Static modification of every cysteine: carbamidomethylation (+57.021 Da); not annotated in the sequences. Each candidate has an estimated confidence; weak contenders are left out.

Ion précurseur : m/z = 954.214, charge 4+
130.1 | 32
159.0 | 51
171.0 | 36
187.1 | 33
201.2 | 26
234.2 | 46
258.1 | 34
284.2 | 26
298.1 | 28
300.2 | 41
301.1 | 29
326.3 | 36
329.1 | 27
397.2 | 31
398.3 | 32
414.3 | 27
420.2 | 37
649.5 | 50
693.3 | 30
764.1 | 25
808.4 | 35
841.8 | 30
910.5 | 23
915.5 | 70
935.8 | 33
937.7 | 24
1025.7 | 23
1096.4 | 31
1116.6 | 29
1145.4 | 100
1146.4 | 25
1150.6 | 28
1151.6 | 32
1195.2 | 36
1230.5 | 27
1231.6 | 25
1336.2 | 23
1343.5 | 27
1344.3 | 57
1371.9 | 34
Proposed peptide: LGEAAATENNTGPEAVGPSRPLPEAPHGAVDSGMLWSK (0.90)
PTMs: none
Cleavages seen: 13 of 37
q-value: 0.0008
Neutral mass: 3812.827 Da
Fragment assignments: {"y2": 234.2, "y3": 420.2, "y7": 808.4, "y11": 1150.6, "y13^2": 693.3, "y16^2": 841.8, "y21^2": 1116.6, "y22^2": 1145.4, "y22^3": 764.1, "y24^2": 1230.5, "y26^2": 1343.5, "y27^2": 1371.9, "b2": 171.0, "b3": 300.2, "y1-17": 130.1, "a5": 414.3, "imm(W)": 159.0}

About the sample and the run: Biological source: Rattus norvegicus. Protease: trypsin. Mass spectrometer: Orbitrap Fusion. Fragment tolerance: 0.5 m/z.